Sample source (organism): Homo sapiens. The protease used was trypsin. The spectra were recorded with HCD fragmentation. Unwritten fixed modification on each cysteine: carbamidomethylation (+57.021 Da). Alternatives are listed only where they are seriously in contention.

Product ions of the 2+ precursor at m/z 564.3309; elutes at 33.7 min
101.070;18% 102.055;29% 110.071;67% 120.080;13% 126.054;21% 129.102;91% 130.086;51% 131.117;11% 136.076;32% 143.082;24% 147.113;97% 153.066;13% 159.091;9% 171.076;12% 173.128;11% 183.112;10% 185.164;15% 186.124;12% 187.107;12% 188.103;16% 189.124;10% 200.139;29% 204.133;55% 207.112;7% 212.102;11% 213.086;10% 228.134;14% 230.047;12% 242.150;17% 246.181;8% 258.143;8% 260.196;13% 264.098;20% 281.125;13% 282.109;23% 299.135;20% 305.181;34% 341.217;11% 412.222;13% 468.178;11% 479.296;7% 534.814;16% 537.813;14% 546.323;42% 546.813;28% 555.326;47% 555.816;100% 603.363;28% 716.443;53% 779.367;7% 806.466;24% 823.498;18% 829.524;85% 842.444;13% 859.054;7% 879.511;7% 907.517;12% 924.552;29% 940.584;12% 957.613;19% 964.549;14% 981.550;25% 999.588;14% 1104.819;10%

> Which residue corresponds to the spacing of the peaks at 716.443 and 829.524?
The separation is 113.081, consistent with leucine or isoleucine (L/I) at residue mass 113.084.

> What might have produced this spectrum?
[Acetyl]-QQLLRAATGK, probability 0.99

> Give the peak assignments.
y1 = 147.113, y2 = 204.133, y3 = 305.181, y6 = 603.363, y7 = 716.443, y8 = 829.524, y9^2 = 479.296, b1 = 171.076, b2 = 299.135, b3 = 412.222, b9 = 981.550, y1-H2O = 129.102, y1-NH3 = 130.086, y2-H2O = 186.124, y2-NH3 = 187.107, b2-H2O = 281.125, b2-NH3 = 282.109, b7-NH3 = 806.466, a1 = 143.082, precursor-H2O^2 = 555.326, precursor-NH3^2 = 555.816, internal-QL = 242.150, imm Q = 101.070